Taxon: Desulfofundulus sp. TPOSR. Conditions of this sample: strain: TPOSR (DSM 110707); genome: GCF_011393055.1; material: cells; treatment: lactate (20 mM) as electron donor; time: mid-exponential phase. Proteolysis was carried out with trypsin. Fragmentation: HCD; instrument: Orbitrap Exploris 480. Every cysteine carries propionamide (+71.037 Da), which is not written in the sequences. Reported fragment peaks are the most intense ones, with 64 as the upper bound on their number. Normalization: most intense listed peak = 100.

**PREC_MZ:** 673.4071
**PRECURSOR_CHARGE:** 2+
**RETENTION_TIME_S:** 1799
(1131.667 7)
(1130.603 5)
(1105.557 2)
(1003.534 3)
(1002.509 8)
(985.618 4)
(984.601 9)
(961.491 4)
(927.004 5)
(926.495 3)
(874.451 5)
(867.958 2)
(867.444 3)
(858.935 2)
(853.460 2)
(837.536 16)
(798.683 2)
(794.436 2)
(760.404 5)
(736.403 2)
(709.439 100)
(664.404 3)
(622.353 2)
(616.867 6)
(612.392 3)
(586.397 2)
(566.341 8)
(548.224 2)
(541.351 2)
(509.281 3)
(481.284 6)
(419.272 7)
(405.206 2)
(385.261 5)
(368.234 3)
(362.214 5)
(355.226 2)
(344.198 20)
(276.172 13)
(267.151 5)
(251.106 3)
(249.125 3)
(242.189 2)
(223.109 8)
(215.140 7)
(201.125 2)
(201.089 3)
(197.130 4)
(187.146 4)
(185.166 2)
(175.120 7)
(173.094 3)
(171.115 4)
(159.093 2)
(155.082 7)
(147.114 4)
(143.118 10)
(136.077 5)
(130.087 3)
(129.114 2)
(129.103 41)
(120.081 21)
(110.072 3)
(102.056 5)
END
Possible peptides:
- LTFFKPAGVPLR | 99%
Elemental formula: C66H104N16O14
Mass error: +5.8 ppm
Cleavages seen: 9 of 11
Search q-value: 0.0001
Peak assignments:
175.120  y1
385.261  y3
541.351  y5
612.392  y6
709.439  y7
355.226  y7^2
837.536  y8
419.272  y8^2
984.601  y9
1131.667  y10
566.341  y10^2
616.867  y11^2
215.140  b2
362.214  b3
509.281  b4
481.284  b9^2
368.234  y3-NH3
197.130  b2-H2O
344.198  b3-H2O
187.146  a2
664.404  prec-H2O^2
249.125  int(TF)
276.172  int(FK)
120.081  Imm-F
129.114  Imm-R